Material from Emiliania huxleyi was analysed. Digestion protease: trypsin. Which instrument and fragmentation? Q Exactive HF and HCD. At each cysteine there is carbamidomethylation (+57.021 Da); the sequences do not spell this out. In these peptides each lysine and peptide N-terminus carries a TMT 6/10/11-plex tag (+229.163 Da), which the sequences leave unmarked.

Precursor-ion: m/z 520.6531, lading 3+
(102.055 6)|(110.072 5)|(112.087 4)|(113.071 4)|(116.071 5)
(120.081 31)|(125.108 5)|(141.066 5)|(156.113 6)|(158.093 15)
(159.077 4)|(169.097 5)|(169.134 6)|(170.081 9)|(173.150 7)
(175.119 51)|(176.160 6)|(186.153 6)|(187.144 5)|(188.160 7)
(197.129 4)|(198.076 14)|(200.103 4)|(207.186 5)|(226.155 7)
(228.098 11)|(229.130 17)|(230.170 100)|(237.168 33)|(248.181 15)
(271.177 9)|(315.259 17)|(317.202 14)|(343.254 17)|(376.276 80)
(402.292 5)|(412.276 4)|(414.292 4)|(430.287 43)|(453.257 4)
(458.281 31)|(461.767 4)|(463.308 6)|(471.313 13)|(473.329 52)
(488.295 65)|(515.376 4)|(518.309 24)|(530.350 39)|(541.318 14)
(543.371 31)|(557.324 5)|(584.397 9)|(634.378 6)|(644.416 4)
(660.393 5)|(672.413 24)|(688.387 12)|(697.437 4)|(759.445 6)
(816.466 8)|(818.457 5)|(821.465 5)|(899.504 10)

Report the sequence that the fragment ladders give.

Taking the precursor at m/z 520.6531 with its charge of 3+, we get a neutral mass of 1558.937 Da.

Stepping through the y ions from the C-terminus, beginning from water plus a proton (19.018):
y1 376.276: +357.258 = K(+229.16)
y2 473.329: +97.053 = P
y3 530.350: +57.021 = G
Last y ion to MH+: 1029.59 = residues not identified by this step

b ladder from the N-terminus, baseline proton = 1.007:
b1 317.202: +316.195 = S with the terminal +229.16
b2 430.287: +113.085 = L/I
b3 543.371: +113.084 = L/I
b4 672.413: +129.042 = E
b5 759.445: +87.032 = S
b6 816.466: +57.021 = G

b 816.466 plus y 530.350 differs from the neutral mass plus two protons by 214.14 = perhaps L/I + T (order unknown)

These singly charged ions give only part of the sequence: SLLESG{214.14}GPK. I and L are not distinguished.

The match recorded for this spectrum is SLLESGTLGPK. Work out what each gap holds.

214.14: TL, 214.132 by calculation
Total: 1558.934 Da calculated, 1558.937 Da from the precursor.

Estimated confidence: firm
Assigned peaks:
  230.170 whole tag
  376.276 y1+
  473.329 y2+
  430.287 b2+
  530.350 y3+
  237.168 y2++
  543.371 b3+
  672.413 b4+
  317.202 b1+
  899.504 b7-H2O+
  816.466 b6+
  102.055 imm E
  759.445 b5+
  402.292 a2+
  557.324 y9-NH3++
  515.376 a3+
  644.416 a4+
  412.276 b2-H2O+